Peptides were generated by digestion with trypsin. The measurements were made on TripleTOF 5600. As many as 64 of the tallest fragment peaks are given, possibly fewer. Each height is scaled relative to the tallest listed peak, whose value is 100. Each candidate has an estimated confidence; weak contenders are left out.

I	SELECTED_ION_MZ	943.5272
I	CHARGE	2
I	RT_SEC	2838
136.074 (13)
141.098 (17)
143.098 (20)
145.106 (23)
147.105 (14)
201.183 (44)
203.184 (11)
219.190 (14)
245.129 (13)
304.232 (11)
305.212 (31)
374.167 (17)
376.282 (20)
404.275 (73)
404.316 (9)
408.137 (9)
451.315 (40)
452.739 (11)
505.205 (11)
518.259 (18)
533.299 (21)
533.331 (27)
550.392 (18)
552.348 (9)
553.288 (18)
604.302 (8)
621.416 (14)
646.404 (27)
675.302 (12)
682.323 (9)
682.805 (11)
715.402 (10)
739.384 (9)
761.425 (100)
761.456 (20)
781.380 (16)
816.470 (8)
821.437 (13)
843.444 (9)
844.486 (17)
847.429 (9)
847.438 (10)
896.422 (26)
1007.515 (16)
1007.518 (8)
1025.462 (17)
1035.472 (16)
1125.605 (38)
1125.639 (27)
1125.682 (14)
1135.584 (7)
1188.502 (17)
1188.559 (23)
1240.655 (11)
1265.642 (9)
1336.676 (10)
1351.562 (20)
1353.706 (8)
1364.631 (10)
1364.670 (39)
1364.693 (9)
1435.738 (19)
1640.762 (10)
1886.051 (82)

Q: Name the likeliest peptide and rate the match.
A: [+304.2054]-VEIDPFEMAVK[+304.2054], 0.99

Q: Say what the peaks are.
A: 761.425 b(4); 1886.051 precursor; 404.275 b(1); 451.315 y(1); 305.212 intact tag; 1125.639 y(7); 646.404 b(3); 533.331 b(2); 376.282 a(1); 1435.738 b(10); 550.392 y(2); 374.167 int. PFE; 621.416 y(3); 505.205 int. PFEM; 1240.655 y(8); 1336.676 b(9); 1265.642 b(8); 1353.706 y(9)

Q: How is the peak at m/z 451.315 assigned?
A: The m/z 451.315 peak is y(1), meaning the last residue (K), charge 1+.

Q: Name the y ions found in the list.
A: y1, y2, y3, y7, y8 and y9.

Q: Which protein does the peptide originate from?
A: Glutamate dehydrogenase (TEU_05665, A0A097QTR2), residues 2 to 12.